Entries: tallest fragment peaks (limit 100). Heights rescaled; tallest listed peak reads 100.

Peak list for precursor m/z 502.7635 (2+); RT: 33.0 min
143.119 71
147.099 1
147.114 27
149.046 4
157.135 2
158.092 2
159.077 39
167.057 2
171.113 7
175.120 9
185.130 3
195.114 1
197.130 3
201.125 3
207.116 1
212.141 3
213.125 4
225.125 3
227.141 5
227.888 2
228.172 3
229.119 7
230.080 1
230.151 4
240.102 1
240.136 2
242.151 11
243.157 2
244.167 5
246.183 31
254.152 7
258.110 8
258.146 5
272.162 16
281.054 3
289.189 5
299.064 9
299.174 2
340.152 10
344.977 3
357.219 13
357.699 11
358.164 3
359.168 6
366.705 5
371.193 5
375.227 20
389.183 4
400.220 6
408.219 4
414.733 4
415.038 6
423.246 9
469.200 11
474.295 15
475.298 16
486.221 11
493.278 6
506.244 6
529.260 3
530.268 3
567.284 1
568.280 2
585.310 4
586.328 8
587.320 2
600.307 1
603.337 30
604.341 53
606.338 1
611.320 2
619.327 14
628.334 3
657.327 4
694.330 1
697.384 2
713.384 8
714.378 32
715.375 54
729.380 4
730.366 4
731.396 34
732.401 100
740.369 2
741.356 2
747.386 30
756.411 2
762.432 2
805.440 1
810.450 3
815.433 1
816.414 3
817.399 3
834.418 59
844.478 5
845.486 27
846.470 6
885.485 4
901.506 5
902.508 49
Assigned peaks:
a1	143.119
y7	834.418
y6	747.386
y5	619.327
y1	175.120
b1	171.113
y4	506.244
internal QLE	371.193
b2	258.146
y6-NH3	730.366
a2	230.151
y6-H2O	729.380
y7-H2O	816.414
y7-NH3	817.399
b5	628.334
y1-NH3	158.092
b2-H2O	240.136
Call: (cam)-ISQLEMAR 0.85
Modified residues: carbamidomethylation on the N-terminus
Calculated monoisotopic mass: 1003.5121 Da
Error: +0.4 ppm
Share of listed intensity explained: 22%
Cleavages seen: 6 of 7
Precursor neutral mass: 1003.512 Da

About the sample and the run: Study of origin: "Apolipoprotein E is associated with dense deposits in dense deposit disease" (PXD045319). Sample organism: Homo sapiens. Sample details: material: laser-microdissected glomeruli (FFPE kidney biopsy); clinical group: dense deposit disease. The proteins were cleaved with trypsin.